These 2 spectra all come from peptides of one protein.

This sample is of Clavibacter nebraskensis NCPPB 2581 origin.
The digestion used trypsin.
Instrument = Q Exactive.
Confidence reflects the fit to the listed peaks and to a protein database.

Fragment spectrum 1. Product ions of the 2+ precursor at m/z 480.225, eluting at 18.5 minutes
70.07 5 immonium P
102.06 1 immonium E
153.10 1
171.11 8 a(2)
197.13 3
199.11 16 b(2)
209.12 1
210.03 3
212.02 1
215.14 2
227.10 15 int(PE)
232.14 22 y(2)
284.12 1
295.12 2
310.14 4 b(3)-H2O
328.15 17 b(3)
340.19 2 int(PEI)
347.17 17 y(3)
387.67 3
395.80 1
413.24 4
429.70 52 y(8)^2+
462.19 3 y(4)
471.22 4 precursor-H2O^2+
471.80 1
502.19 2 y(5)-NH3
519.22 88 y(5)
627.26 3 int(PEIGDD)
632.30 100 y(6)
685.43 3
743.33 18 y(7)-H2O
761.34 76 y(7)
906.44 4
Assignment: TPEIGDDGR
Estimated confidence: very strong, 99%
Alternative assignments: none in contention

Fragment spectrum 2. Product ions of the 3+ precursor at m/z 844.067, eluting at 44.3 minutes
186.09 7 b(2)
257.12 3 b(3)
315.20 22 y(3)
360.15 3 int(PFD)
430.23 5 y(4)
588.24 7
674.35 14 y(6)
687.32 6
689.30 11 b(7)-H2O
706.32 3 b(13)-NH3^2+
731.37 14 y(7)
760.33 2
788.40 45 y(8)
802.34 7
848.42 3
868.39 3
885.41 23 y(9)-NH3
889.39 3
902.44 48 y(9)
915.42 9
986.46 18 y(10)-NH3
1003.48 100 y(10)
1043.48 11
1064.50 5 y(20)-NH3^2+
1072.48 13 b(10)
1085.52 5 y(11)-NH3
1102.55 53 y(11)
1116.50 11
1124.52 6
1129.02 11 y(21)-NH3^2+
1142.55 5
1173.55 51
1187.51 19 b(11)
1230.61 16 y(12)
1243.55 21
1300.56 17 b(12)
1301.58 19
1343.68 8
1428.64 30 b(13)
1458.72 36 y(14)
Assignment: GQAEGTYEHVDLQVTNGGPFDPAK
Estimated confidence: very strong, 99%
Alternative assignments: none in contention

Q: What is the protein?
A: Peptide ABC transporter, substrate-binding protein (CMN_02153, A0AAI9EJS1).

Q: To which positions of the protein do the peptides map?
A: TPEIGDDGR (171-179), GQAEGTYEHVDLQVTNGGPFDPAK (340-363).

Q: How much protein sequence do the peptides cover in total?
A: 33/609 residues (5%).